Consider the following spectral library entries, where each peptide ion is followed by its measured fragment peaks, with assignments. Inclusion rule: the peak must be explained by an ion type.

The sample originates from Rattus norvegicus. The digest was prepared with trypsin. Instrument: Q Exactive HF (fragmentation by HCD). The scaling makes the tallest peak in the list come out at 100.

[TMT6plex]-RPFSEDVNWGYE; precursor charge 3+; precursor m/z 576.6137
102.056	9	E immonium
120.081	3	F immonium
136.076	100	Y immonium
148.061	40	y1
159.092	45	W immonium
193.098	11	int(GY-CO)
221.092	4	int(GY)
230.171	12	intact tag
311.124	14	y2
386.271	6	b1
423.743	3	b5++
472.246	3	b6-H2O++
481.252	28	b6++
530.784	9	b7++
587.807	43	b8++
680.846	4	b9++
681.347	5	b9++ iso1
699.419	3	b4-H2O
700.845	8	b10-NH3++
709.358	18	b10++
961.502	7	b6
1060.560	3	b7
1174.605	14	b8
Estimated confidence: very high, 99%